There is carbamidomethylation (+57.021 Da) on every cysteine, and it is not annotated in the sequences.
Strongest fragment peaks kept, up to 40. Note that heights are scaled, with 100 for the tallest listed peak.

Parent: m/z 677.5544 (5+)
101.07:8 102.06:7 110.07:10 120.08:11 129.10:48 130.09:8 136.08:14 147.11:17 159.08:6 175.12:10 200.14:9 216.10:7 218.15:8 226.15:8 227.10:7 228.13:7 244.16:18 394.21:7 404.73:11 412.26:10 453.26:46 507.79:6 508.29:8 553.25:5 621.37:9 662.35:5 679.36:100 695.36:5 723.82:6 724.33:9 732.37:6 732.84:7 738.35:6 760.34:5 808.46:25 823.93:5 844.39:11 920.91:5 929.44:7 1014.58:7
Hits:
  QEQHEEEKTPEVPPAQPKPGVAAPPEVAPAPK as its M+1 isotope (60%)
Neutral mass: 3382.736 Da (M+1 peak)
Peaks accounted for:
101.07 8 a(1)
102.06 7 Imm-E
110.07 10 Imm-H
120.08 11 n/a
129.10 48 y(1)-H2O
130.09 8 y(1)-NH3
136.08 14 n/a
147.11 17 y(1)
159.08 6 n/a
175.12 10 n/a
200.14 9 n/a
216.10 7 n/a
218.15 8 n/a
226.15 8 y(2)-H2O
227.10 7 n/a
228.13 7 int(GVA)
244.16 18 y(2)
394.21 7 int(PPAQ)
404.73 11 y(8)^2
412.26 10 y(4)
453.26 46 y(9)^2
507.79 6 n/a
508.29 8 n/a
553.25 5 n/a
621.37 9 n/a
662.35 5 n/a
679.36 100 n/a
695.36 5 n/a
723.82 6 n/a
724.33 9 b(12)-NH3^2
732.37 6 n/a
732.84 7 b(12)^2
738.35 6 n/a
760.34 5 n/a
808.46 25 y(8)
823.93 5 n/a
844.39 11 n/a
920.91 5 b(16)-NH3^2
929.44 7 b(16)^2
1014.58 7 n/a

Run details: The sample is from Homo sapiens. Proteins were subjected to digestion with trypsin. Fragmentation used: HCD.